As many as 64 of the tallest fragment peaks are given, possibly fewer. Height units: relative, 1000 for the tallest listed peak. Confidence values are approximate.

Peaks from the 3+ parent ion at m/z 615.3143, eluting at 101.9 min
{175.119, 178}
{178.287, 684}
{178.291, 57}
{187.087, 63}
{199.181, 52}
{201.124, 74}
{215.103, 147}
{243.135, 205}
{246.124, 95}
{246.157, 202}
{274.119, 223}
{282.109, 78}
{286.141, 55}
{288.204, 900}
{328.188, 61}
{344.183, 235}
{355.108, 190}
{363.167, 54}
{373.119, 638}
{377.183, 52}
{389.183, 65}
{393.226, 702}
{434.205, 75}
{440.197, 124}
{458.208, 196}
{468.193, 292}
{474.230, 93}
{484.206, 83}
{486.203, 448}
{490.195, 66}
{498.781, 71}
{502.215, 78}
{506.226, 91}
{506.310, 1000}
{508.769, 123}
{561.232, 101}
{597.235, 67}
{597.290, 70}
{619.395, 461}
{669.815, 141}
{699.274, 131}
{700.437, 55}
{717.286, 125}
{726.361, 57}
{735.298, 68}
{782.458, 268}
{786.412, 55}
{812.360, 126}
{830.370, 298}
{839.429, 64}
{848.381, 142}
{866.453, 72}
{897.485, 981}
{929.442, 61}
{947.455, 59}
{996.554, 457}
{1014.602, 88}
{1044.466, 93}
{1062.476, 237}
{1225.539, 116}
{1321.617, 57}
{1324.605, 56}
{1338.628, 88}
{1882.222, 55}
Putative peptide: SWTDASSIVDYLIFAR, probability 0.99
Error: +3.2 ppm
Intensity explained: 51%
Bond coverage: 12 of 15
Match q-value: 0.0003
From protein: Uncharacterized protein YcgB (ycgB, P29013)
Residues: 139-154
Species: Escherichia coli
Precursor neutral mass: 1842.921 Da
Peak assignments: 175.119 y1, 201.124 SI internal, 215.103 VD internal, 246.124 a2, 246.157 y2, 274.119 b2, 328.188 IVD internal, 393.226 y3, 490.195 b4, 498.781 y8 2+, 506.310 y4, 561.232 b5, 619.395 y5, 717.286 b7-H2O, 735.298 b7, 782.458 y6, 830.370 b8-H2O, 848.381 b8, 897.485 y7, 929.442 b9-H2O, 947.455 b9, 996.554 y8, 1044.466 b10-H2O, 1062.476 b10, 1225.539 b11, 1338.628 b12

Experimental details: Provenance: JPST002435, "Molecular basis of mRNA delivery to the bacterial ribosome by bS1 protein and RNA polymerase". Species: Escherichia coli. Sample details: fraction: peptide SEC fraction 10. The protease here was trypsin. Spectra were acquired by HCD fragmentation; the instrument was Orbitrap Fusion Lumos.